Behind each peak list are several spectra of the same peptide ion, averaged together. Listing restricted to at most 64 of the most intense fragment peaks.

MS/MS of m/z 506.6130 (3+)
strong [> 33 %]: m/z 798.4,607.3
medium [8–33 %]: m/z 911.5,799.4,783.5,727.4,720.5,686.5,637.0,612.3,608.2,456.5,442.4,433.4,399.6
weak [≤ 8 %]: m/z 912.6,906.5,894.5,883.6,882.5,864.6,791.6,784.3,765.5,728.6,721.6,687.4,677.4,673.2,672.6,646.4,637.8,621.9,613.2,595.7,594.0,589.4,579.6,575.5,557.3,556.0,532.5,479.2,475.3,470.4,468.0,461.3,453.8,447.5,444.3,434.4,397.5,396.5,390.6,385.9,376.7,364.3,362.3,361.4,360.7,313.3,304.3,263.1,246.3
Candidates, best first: {"KLAEGLDALVM(ox)DVK": 0.99}
Modified residues: oxidation on M11; Chemical formula: C66H116N16O22S; Theoretical neutral mass: 1516.8171 Da; Protein match: Thymidine phosphorylase (deoA, P07650); Position in protein: 191-204; Organism: Escherichia coli; Residues the ladder does not order: K1-A3, G5-L6, V10-D12, V13-K14
Peaks accounted for:
246.3	y2
607.3	y5
720.5	y6
906.5	y8
453.8	y8++
313.3	b3
442.4	b4
612.3	b6
727.4	b7
364.3	b7++
798.4	b8
399.6	b8++
911.5	b9
456.5	b9++
637.0	b12++
589.4	y5-H2O
686.5	b13++ or y13-H2O++
608.2	y5 iso1
613.2	b6 iso1
721.6	y6 iso1
728.6	b7 iso1
799.4	b8 iso1
912.6	b9 iso1

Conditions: In terms of species, the sample is from Escherichia coli. Ion dissociation was performed by CID. Low-resolution MS/MS; allow 0.5 m/z on fragment masses.